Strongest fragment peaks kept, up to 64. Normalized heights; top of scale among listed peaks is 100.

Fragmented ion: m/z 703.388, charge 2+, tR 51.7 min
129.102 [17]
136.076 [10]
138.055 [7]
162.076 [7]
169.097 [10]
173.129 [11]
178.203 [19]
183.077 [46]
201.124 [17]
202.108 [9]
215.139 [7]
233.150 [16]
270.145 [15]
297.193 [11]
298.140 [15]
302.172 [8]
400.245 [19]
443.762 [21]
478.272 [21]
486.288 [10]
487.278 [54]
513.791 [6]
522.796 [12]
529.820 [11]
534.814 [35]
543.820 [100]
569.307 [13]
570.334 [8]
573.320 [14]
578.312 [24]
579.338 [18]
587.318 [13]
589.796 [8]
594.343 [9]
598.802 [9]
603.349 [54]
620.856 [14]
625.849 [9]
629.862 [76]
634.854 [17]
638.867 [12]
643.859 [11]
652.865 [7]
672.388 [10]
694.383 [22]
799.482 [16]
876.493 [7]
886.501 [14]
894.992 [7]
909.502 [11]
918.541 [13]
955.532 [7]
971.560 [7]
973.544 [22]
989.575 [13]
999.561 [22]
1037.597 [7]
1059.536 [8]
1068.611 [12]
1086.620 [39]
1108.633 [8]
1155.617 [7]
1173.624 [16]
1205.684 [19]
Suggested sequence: (ac)-SAPAKKGGFLSSLT
ID confidence: 99%
Alternative assignments: none close
PTMs: acetylation on the N-terminus | Elemental formula: C63H104N16O20 | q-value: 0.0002 | From protein: Oxysterol-binding protein (LOC112294598, A9T0Z3) | Position in protein: 2-15 | Observed mass: 1404.761 Da | Residues the ladder does not order: K6-L10
Annotation:
129.102 [17] unknown
136.076 [10] unknown
138.055 [7] unknown
162.076 [7] unknown
169.097 [10] unknown
173.129 [11] unknown
178.203 [19] unknown
183.077 [46] b2-H2O
201.124 [17] unknown
202.108 [9] unknown
215.139 [7] y2-H2O
233.150 [16] y2
270.145 [15] a3
297.193 [11] int. PAK
298.140 [15] b3
302.172 [8] y3-H2O
400.245 [19] unknown
443.762 [21] unknown
478.272 [21] unknown
486.288 [10] unknown
487.278 [54] unknown
513.791 [6] unknown
522.796 [12] unknown
529.820 [11] unknown
534.814 [35] unknown
543.820 [100] unknown
569.307 [13] unknown
570.334 [8] unknown
573.320 [14] unknown
578.312 [24] b12-H2O^2
579.338 [18] unknown
587.318 [13] b12^2
589.796 [8] unknown
594.343 [9] y12-H2O^2
598.802 [9] unknown
603.349 [54] y12^2
620.856 [14] unknown
625.849 [9] unknown
629.862 [76] y13-H2O^2
634.854 [17] b13-H2O^2
638.867 [12] y13^2
643.859 [11] b13^2
652.865 [7] unknown
672.388 [10] unknown
694.383 [22] p-H2O^2
799.482 [16] unknown
876.493 [7] unknown
886.501 [14] unknown
894.992 [7] unknown
909.502 [11] y9
918.541 [13] unknown
955.532 [7] unknown
971.560 [7] a10
973.544 [22] unknown
989.575 [13] unknown
999.561 [22] b10
1037.597 [7] y10
1059.536 [8] unknown
1068.611 [12] unknown
1086.620 [39] unknown
1108.633 [8] y11
1155.617 [7] b12-H2O
1173.624 [16] b12
1205.684 [19] y12

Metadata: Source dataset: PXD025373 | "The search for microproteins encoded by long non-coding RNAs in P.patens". Material from Physcomitrium patens was analysed. Peptidomic mass spectrometry of the moss Physcomitrella patens was used to validate translation of small open reading frames predicted in long non-coding RNAs. Conditions of this sample: material: gametophore; extract: endogenous peptides. The peptides were not produced by a protease digestion step. For these measurements the instrument was Q Exactive HF and fragmentation was done by HCD.